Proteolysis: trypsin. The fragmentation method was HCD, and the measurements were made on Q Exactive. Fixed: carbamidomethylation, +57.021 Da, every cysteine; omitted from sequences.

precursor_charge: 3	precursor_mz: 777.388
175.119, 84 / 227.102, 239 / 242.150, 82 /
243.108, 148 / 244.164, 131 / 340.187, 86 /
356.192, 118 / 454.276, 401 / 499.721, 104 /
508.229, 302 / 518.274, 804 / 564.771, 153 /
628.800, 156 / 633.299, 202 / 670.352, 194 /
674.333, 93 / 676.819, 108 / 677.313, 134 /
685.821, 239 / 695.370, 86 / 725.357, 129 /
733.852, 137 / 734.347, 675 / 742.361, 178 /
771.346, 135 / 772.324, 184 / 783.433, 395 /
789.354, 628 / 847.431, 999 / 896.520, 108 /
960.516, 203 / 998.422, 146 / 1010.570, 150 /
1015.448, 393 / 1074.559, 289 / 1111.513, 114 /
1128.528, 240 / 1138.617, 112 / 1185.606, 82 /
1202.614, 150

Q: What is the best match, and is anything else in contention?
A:
* QAKAM[+15.9949]QDPEIQNILTDPVM[+15.9949]R [0.99]

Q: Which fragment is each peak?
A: y_1 175.119; int PE 227.102; int IQ 242.150; int QN 243.108; int PEI 340.187; int IQN 356.192; y_4-CH4SO 454.276; b_9²⁺ 508.229; y_4 518.274; b_10²⁺ 564.771; b_11²⁺ 628.800; y_5 633.299; y_6-CH4SO 670.352; b_6 674.333; b_12-H2O²⁺ 676.819; b_12-NH3²⁺ 677.313; b_12²⁺ 685.821; int PEIQNI 695.370; b_7-CH4SO 725.357; b_13-NH3²⁺ 733.852; y_6 734.347; b_13²⁺ 742.361; b_7-H2O 771.346; b_7-NH3 772.324; y_7-CH4SO 783.433; b_7 789.354; y_7 847.431; y_8-CH4SO 896.520; y_8 960.516; b_9-NH3 998.422; b_9 1015.448; y_9 1074.559; b_10-NH3 1111.513; b_10 1128.528; y_10-CH4SO 1138.617; y_10 1202.614

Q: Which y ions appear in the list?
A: y1, y4, y5, y6, y7, y8, y9 and y10.

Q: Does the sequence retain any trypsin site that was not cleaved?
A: It contains 1, located after K3.

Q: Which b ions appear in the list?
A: b6, b7, b9, b10, b11, b12 and b13.

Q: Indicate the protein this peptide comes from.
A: Hsp70-Hsp90 organizing protein 3 (LOC107784191, A0A1S3Z8N5, Nicotiana tabacum), residues 532 to 551.